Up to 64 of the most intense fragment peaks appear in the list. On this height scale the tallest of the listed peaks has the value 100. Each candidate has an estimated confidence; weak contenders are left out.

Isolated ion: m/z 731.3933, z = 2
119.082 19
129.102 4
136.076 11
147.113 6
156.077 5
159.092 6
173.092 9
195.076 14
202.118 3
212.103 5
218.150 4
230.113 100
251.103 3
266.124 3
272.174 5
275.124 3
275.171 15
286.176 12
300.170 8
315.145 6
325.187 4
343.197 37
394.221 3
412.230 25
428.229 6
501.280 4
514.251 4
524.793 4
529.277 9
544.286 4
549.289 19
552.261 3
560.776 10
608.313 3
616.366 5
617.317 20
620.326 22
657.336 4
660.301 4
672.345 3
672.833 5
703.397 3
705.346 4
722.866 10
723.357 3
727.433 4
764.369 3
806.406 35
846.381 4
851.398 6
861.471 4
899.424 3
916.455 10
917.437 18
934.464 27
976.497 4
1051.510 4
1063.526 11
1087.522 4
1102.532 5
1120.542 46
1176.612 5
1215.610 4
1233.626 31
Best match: TAILSDSASPSATIK
Confidence in the match: fairly confident
Elemental formula: C62H108N16O24 | Source protein: Bud site selection protein 6, fungi (A0A0F7SPI0) | Residues: 903-917 | Protein's organism: Phaffia rhodozyma | Precursor neutral mass: 1460.772 Da | Order not fixed by the main ion series: T1-A2, S7-A8, P10-I14
Fragment matches: 343.197 (y7-18^2+) | 286.176 (b3) | 1063.526 (y11) | 173.092 (b2) | 147.113 (y1) | 616.366 (y6) | 1176.612 (y12) | 976.497 (y10) | 129.102 (y1-18) | 861.471 (y9) | 703.397 (y7)

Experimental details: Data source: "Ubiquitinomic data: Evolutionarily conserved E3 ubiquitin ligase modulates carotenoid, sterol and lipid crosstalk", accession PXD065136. Sampled organism(s): Phaffia rhodozyma. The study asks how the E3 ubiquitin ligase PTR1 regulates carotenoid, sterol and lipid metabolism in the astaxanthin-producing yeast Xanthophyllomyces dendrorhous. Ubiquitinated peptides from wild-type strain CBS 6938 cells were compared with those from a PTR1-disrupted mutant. The sample: strain: CBS 6938; genotype: wild type; material: cells; time: 12 h culture; extract: K-ε-GG ubiquitin remnant peptide enrichment. Protein digestion was performed with trypsin. MS/MS on Q Exactive HF-X, fragmentation by HCD.